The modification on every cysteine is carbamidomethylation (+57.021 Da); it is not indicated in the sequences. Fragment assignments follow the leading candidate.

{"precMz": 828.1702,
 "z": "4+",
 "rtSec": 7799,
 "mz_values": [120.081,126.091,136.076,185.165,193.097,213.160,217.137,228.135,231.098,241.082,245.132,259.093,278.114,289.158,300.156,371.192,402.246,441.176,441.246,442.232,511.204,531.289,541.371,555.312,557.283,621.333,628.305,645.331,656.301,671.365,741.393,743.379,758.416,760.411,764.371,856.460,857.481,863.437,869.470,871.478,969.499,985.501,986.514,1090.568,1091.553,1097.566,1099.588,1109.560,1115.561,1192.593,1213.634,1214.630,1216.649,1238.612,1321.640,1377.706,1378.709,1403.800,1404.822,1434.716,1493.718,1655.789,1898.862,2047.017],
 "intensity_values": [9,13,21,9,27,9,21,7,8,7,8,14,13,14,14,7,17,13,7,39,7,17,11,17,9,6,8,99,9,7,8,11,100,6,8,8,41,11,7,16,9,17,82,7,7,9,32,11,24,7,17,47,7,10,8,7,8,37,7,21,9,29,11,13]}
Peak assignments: 289.158 is y2 +NR, 402.246 is y3 +L, 531.289 is y4 +E, 645.331 is y5 +N, 758.416 is y6 +L, 857.481 is y7 +V, 986.514 is y8 +E, 1115.561 is y9 +E, 1434.716 is y25++, 442.232 is b4, 555.312 is b5 +I, 743.379 is b7 +GM, 856.460 is b8 +I, 628.305 is y5-NH3, 741.393 is y6-NH3, 969.499 is y8-NH3, 1097.566 is y9-H2O, 185.165 is internal IV-CO, 213.160 is internal IV, 217.137 is internal MI-CO, 228.135 is internal LN, 231.098 is internal ET, 241.082 is internal EE-H2O, 245.132 is internal MI, 259.093 is internal EE, 300.156 is internal EK(ac), 371.192 is internal AEK(ac), 126.091 is Imm-K(ac)-NH3
Putative peptide: AAEK(ac)IGMISEIVHLEETATEEEVLNELNR
Estimated confidence: very weak
Observed mass: 3308.652 Da

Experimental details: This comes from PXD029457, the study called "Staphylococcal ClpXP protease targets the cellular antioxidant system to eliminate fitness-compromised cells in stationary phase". Species: Staphylococcus aureus. Digestion enzyme: trypsin. Acquisition was done on Orbitrap Fusion Lumos.